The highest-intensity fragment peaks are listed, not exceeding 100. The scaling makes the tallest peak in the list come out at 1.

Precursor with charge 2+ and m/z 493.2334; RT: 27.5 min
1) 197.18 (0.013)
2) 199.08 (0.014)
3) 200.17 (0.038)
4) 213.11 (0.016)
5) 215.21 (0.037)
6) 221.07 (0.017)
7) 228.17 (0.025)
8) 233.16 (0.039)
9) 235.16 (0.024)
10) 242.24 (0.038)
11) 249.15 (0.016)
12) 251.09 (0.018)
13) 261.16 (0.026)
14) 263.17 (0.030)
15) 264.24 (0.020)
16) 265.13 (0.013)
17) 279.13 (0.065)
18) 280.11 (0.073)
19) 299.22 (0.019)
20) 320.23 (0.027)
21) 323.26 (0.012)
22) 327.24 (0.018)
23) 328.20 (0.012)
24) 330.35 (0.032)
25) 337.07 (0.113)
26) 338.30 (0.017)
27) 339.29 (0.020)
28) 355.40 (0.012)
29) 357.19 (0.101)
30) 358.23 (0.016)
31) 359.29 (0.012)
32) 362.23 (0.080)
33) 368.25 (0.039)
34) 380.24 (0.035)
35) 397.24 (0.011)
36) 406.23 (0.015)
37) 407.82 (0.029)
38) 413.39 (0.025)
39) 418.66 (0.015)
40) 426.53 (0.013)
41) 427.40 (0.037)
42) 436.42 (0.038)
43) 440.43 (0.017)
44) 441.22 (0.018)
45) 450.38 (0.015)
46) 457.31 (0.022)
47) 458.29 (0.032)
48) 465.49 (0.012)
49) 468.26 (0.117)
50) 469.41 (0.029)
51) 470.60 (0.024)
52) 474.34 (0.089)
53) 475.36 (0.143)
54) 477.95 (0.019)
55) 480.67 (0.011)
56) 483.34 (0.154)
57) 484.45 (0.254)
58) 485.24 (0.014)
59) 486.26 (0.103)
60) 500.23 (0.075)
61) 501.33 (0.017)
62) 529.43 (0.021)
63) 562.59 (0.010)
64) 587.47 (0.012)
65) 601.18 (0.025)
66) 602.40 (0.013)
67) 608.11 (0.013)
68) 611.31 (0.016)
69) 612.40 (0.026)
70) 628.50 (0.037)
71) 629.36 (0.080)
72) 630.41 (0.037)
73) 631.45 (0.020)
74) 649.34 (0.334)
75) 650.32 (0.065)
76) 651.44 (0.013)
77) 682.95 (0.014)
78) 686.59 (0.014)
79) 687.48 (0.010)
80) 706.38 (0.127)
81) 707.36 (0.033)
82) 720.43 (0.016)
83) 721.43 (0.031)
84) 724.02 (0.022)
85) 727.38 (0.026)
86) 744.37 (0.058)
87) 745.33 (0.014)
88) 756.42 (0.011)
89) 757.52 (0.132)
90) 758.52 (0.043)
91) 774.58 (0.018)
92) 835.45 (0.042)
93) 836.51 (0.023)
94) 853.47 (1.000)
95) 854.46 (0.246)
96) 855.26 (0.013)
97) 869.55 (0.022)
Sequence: KIDEYGFN, probability 0.99
Elemental formula: C45H64N10O15; Calculated monoisotopic mass: 984.4553 Da; Precursor error: -3.1 ppm; Protein: Hydroxymethylpyrimidine/phosphomethylpyrimidine kinase (thiD, O31620); Residues: 93-100
What each peak is:
  242.24 b2
  263.17 y2-NH3
  280.11 y2
  320.23 y3-NH3
  337.07 y3
  357.19 b3
  358.23 b3 isotope
  458.29 a4
  468.26 b4-H2O
  469.41 b4-H2O isotope
  484.45 precursor-H2O^2
  486.26 b4
  500.23 y4
  501.33 y4 isotope
  629.36 y5
  630.41 y5 isotope
  649.34 b5
  650.32 b5 isotope
  706.38 b6
  707.36 b6 isotope
  744.37 y6
  745.33 y6 isotope
  835.45 b7-H2O
  853.47 b7
  854.46 b7 isotope

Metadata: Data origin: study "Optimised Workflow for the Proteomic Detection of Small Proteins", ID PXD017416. Taxon: Bacillus subtilis subsp. subtilis str. 168. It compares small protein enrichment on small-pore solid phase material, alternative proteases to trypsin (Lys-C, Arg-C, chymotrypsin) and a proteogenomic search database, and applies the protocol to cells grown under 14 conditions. Conditions of this sample: strain: 168 trp+; material: cells (intracellular proteins); extract: Arg-C digest; method: LTQ Orbitrap Elite, CID. The digestion used trypsin. Ion dissociation was performed by CID. Fragment m/z values are accurate only to about 0.5.